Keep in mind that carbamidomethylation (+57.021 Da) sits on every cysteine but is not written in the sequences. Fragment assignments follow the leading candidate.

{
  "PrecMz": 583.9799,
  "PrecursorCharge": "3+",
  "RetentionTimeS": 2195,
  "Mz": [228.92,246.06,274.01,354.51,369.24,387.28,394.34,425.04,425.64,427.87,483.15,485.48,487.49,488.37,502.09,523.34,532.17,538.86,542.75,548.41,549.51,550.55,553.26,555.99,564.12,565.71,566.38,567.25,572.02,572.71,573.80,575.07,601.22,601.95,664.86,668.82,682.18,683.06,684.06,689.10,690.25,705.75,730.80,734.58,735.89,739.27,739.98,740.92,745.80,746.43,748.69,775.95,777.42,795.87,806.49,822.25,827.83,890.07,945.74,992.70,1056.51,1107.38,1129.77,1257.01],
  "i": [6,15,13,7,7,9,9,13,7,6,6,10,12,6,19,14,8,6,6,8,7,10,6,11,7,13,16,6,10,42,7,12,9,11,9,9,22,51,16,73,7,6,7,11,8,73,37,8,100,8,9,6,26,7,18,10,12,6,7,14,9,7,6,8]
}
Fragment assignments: y6 at 689.10, y11²⁺ at 565.71, y12²⁺ +A at 601.22, y13²⁺ +Y at 682.18, y14²⁺ +L at 739.27, b2 +CL at 274.01, b3 +L at 387.28, b3-H2O at 369.24, b4-H2O at 532.17, a2 at 246.06, y6 13C at 690.25
Leading candidate: CLLYALNGGVDELKGK - near certain, 99%
Modified residues: only the fixed ones
Intensity explained: 26%
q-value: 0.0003
Observed mass: 1748.918 Da
Residues whose order the peaks leave open: C1-L2, L6-V10, D11-K16

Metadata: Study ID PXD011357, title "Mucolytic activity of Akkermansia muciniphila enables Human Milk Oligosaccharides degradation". Material from Akkermansia muciniphila ATCC BAA-835 was analysed. The sample: strain: Muc T (ATCC BAA-835); material: cells; genotype: wild type; medium: basal medium with 0.5% purified mucin; time: 15 h. Digestion enzyme: trypsin. Acquired on LTQ Orbitrap with CID. Low-resolution MS/MS; allow 0.5 m/z on fragment masses.